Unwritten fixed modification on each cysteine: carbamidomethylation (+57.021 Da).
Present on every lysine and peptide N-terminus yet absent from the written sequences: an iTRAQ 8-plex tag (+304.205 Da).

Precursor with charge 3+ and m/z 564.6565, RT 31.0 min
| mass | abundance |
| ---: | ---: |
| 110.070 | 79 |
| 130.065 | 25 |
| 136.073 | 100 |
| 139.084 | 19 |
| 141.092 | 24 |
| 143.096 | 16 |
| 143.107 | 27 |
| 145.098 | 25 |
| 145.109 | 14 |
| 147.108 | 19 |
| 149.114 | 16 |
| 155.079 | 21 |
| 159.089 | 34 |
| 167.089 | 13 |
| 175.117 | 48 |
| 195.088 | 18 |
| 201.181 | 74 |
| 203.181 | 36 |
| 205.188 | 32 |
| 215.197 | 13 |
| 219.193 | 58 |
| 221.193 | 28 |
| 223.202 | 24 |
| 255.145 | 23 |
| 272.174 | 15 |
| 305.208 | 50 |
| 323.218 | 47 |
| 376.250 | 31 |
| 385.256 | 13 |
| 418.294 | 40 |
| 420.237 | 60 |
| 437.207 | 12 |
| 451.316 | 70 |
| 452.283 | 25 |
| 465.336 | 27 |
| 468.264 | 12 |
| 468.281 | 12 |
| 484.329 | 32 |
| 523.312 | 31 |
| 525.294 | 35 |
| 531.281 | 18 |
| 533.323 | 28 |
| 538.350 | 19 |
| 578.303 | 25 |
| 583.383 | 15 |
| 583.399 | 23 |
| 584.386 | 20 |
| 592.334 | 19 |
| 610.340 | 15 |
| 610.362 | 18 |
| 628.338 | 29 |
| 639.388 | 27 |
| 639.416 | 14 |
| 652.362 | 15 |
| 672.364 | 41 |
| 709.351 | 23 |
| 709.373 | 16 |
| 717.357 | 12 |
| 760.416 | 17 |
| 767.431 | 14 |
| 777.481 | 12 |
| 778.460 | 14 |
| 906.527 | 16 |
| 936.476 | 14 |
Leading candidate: AFSWASVTSK
Confidence in the match: 90%
Calculated monoisotopic mass: 1690.9504 Da | Mass error: -1.6 ppm | Explained intensity: 18% | Backbone bonds with an ion: 6 of 9 | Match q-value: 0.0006 | Protein match: G3BP stress granule assembly factor 2 (G3BP2, A0ABI7XB95) | Location: 243-252 | Species: Felis catus | Neutral mass: 1690.948 Da
Peak labels: 451.316 (y1+), 538.350 (y2+), 639.388 (y3+), 376.250 (b1+), 523.312 (b2+), 610.340 (b3+), 592.334 (b3-H2O+), 936.476 (b6-H2O+), 159.089 (imm. W), 305.208 (whole tag)

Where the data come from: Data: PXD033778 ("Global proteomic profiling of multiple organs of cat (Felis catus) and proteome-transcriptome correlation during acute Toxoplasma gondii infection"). organism=Felis catus. Conditions of this sample: time: 7 days post-infection. Proteins were proteolysed with trypsin. The instrument used was TripleTOF 5600.